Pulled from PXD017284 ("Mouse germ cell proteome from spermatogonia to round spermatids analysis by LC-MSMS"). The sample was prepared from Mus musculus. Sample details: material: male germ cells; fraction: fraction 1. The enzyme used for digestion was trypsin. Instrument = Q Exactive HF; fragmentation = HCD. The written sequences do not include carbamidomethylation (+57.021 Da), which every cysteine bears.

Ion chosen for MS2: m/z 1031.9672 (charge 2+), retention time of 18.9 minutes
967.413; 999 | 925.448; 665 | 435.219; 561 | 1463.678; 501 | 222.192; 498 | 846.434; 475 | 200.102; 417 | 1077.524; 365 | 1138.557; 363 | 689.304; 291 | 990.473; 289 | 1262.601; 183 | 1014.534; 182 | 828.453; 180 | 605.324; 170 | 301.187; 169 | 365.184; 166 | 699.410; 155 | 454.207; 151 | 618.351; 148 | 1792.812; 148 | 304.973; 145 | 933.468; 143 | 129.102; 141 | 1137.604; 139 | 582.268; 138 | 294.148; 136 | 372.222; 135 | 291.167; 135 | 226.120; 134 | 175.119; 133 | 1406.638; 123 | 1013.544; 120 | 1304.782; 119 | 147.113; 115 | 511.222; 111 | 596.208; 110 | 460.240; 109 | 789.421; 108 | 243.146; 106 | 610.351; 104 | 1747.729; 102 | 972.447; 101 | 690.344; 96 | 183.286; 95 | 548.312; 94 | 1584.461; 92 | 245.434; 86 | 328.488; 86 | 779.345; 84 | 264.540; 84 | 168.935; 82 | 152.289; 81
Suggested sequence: AGAAGGSGAGGSGGASGSGPSGLGSGSK
Conf.: very strong
Modified residues: none
Backbone bonds with an ion: 15 of 27
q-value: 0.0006
Observed mass: 2061.920 Da
Cleavage: one end was not made by the enzyme
Order not fixed by the main ion series: A1-A3, G5-A9, G11-S12, G13-A15, P20-S21, G24-S25, G26-S27
Annotated peaks:
  435.219 y5
  1463.678 y19
  846.434 y10
  200.102 b3
  1077.524 y13
  990.473 y12
  1262.601 y16
  605.324 y7
  454.207 b7-H2O
  1792.812 y24
  933.468 y11
  129.102 y1-H2O
  582.268 b9-H2O
  291.167 y3
  1406.638 y18
  147.113 y1
  511.222 b8-H2O
  789.421 y9
  548.312 y6